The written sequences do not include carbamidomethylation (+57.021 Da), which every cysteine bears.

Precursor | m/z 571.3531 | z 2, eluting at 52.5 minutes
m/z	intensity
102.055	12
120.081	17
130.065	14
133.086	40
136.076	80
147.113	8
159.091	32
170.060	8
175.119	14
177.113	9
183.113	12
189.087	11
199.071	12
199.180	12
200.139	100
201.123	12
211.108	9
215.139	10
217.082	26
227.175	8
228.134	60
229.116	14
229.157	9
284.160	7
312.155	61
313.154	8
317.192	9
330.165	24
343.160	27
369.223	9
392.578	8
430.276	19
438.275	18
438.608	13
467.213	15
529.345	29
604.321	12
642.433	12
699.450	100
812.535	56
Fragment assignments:
y1 +R: 175.119
y3 +AA: 317.192
y4 +I: 430.276
y5 +V: 529.345
y6 +L: 642.433
y7 +G: 699.450
y8 +L: 812.535
b2 +DT: 217.082
b3 +I: 330.165
b2-H2O: 199.071
b3-H2O: 312.155
a2: 189.087
Leading candidate: DTILGLVIAAR [firm, 99%]
Precursor mass error: +4.4 ppm
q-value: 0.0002
Order not fixed by the main ion series: D1-T2

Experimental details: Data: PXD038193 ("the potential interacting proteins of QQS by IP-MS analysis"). Organism: Arabidopsis thaliana. Conditions of this sample: material: anthers; time: flower stage 12-15; genotype: wild type; extract: anti-FLAG immunoprecipitation. The proteins had been digested by trypsin. The spectra come from LTQ, and fragmentation was by HCD.